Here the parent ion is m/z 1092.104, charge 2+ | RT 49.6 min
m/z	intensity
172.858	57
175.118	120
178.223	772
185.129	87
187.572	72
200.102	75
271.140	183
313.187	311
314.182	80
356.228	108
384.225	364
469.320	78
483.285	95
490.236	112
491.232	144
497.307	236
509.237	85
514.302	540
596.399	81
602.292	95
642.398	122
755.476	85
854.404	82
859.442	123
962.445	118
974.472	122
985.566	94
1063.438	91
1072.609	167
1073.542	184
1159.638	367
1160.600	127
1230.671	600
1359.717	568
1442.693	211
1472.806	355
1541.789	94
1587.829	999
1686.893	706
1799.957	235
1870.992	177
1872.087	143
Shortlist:
  IAQALVDLEASSTELKPELR (confidence 99%)
Molecular formula: C95H163N25O33 | Intensity explained: 70% | Backbone bonds with an ion: 15 of 19 | Protein: Uncharacterized protein (I4F81_004305, A0ACC3BVF8) | Protein positions: 23-42 | Precursor neutral mass: 2182.193 Da | Residues the ladder does not order: I1-A2, T13-E14, P17-L19
Peak assignments: 1587.829 is y14 | 1686.893 is y15 | 1230.671 is y11 | 1359.717 is y12 | 514.302 is y4 | 1159.638 is y10 | 384.225 is b4 | 1472.806 is y13 | 313.187 is b3 | 497.307 is b5 | 1799.957 is y16 | 271.140 is int. AQA | 1870.992 is y17 | 1072.609 is y9 | 642.398 is y5 | 175.118 is y1 | 356.228 is a4 | 1541.789 is b15 | 985.566 is y8 | 185.129 is b2 | 755.476 is y6 | 200.102 is int. AQ

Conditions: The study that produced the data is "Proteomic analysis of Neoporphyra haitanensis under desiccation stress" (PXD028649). organism=Pyropia haitanensis. Protein cleavage by trypsin. Precursors were fragmented using HCD; instrument: Orbitrap Fusion Lumos.